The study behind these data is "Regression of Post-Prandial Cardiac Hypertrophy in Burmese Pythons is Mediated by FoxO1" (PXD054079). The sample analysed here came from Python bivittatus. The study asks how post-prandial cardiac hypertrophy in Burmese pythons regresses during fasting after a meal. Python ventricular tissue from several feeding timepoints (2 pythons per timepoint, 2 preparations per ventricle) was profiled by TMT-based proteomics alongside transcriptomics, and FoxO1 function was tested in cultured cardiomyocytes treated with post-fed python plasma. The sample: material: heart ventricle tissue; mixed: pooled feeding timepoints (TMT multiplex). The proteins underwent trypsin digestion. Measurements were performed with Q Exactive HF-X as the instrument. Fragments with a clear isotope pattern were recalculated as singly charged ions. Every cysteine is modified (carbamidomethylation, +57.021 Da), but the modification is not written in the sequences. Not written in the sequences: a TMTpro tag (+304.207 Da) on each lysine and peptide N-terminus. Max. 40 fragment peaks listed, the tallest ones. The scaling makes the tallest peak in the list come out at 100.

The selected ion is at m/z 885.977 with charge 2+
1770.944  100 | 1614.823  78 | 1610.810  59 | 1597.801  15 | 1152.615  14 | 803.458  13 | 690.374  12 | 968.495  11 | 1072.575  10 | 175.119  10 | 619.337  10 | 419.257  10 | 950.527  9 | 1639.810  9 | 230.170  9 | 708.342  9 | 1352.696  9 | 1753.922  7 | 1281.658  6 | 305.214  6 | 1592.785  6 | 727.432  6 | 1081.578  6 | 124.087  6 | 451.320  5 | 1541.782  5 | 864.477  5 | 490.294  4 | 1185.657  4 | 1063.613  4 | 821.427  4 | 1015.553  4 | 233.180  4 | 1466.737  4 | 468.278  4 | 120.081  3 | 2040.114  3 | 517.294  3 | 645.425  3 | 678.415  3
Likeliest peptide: NAEAIFIGGGNTFR
Probability: 99%
Lower-ranked matches: none
Modifications: only the fixed ones | Share of listed intensity explained: 49% | Bonds covered: 8 of 13 | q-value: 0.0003 | Organism: Python bivittatus
Ions assigned: 175.119 is y1 | 708.342 is y7 | 821.427 is y8 | 968.495 is y9 | 1081.578 is y10 | 1152.615 is y11 | 1281.658 is y12 | 1352.696 is y13 | 419.257 is b1 | 490.294 is b2 | 619.337 is b3 | 690.374 is b4 | 803.458 is b5 | 950.527 is b6 | 1063.613 is b7 | 1770.944 is parent | 120.081 is F immonium | 305.214 is cleaved tag